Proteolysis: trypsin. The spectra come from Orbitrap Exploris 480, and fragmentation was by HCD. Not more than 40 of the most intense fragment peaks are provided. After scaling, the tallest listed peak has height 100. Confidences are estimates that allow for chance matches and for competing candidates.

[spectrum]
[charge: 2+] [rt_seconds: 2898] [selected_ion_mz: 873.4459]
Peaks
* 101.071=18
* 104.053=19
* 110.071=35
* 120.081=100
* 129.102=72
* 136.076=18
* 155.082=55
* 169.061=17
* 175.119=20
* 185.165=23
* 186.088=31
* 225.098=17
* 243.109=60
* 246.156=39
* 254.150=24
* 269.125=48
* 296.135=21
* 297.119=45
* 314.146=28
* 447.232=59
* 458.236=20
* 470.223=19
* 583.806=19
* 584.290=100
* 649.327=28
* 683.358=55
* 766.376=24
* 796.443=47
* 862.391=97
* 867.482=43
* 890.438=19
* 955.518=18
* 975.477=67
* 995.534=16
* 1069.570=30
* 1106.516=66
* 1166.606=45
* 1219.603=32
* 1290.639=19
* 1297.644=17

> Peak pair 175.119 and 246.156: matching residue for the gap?
Peak-to-peak difference 71.037; matches alanine (A), residue mass 71.037.

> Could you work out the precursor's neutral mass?
Neutral mass: 1744.877 Da; formula: (m/z − 1.00728) × 2.

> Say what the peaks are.
  862.391 y8
  975.477 y9
  1106.516 y10
  246.156 y2
  1219.603 y11
  185.165 a2
  458.236 y4
  175.119 y1
  104.053 imm M
  1290.639 y12

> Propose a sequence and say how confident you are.
VLGADALMLGMCLPDAR
ID confidence: 99%

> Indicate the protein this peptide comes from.
Peptidase M20 (Amuc_1759, B2UMM1), residues 417 to 433.

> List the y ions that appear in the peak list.
y1, y2, y4, y8, y9, y10, y11 and y12.

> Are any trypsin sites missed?
Missed sites: 0.